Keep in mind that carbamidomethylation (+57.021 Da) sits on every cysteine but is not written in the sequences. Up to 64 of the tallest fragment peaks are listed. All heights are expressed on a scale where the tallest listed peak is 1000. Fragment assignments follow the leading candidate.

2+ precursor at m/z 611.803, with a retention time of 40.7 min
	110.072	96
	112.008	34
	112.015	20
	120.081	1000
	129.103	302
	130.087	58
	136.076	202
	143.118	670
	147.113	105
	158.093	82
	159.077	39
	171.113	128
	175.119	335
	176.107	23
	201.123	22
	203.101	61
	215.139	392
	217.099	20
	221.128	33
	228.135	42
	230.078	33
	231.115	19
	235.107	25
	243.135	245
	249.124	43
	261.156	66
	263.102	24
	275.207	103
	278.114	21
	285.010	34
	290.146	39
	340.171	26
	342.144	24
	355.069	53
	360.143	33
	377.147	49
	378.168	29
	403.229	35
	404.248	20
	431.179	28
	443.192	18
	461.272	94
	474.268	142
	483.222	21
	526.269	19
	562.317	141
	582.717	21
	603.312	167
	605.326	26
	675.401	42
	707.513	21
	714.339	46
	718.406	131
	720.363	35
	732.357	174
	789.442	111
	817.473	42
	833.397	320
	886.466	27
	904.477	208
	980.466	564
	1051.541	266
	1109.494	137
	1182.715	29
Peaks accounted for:
120.081 Imm-F
980.466 y8
215.139 a2
175.119 y1
833.397 y7
243.135 b2
732.357 y6
603.312 y5
474.268 y4
1109.494 y9
158.093 y1-17
714.339 y6-18
249.124 int. FT
290.146 y2
403.229 y3
360.143 int. TEE
221.128 int. FT-28
378.168 int. EFT
431.179 int. TEEA
231.115 int. FT-18
Candidates, best first: {"IEFTEEAIDR": "very strong, 99%"}
Modified residues: none
Monoisotopic mass: 1221.5877 Da
Explained intensity: 52%
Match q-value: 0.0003
Protein match: ATP-dependent protease ATPase subunit HslU (hslU, S5ZW75)
Observed mass: 1221.591 Da

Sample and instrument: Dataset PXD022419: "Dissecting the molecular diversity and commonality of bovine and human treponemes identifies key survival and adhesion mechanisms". Digestion enzyme: trypsin. Recorded on Q Exactive.